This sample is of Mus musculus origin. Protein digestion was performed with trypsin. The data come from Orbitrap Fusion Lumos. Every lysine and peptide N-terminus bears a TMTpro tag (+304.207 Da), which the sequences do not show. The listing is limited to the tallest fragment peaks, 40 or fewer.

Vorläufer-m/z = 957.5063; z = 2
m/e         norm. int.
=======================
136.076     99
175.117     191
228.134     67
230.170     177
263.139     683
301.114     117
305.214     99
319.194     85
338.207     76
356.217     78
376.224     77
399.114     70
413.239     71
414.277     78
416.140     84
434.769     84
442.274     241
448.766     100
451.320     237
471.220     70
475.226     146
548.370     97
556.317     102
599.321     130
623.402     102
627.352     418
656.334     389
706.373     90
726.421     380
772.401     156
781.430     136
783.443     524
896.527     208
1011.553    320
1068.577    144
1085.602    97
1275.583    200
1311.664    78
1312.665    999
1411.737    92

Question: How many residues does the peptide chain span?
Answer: 16 residues in total.

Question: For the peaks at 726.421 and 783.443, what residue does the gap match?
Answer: Measured gap 57.022 versus residue mass 57.021: a match to glycine (G).

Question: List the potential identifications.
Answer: HGGAVGIDGQDVQLPF
Probability: 0.99

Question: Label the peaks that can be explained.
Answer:
  263.139 y2
  376.224 y3
  442.274 b1
  556.317 b3
  627.352 b4
  726.421 b5
  783.443 b6
  896.527 b7
  1011.553 b8
  1068.577 b9
  1311.664 b11
  656.334 b11^2+
  414.277 a1
  228.134 int VQ
  301.114 int DGQ
  416.140 int DGQD
  471.220 int QDVQ
  305.214 whole tag

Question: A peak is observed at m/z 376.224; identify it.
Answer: Assignment for m/z 376.224: y3, i.e. the last 3 residues (LPF), charge 1+.

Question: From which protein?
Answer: von Willebrand factor (Vwf, Q8CIZ8), residues 460 to 475.

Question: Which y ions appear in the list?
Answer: y2 and y3.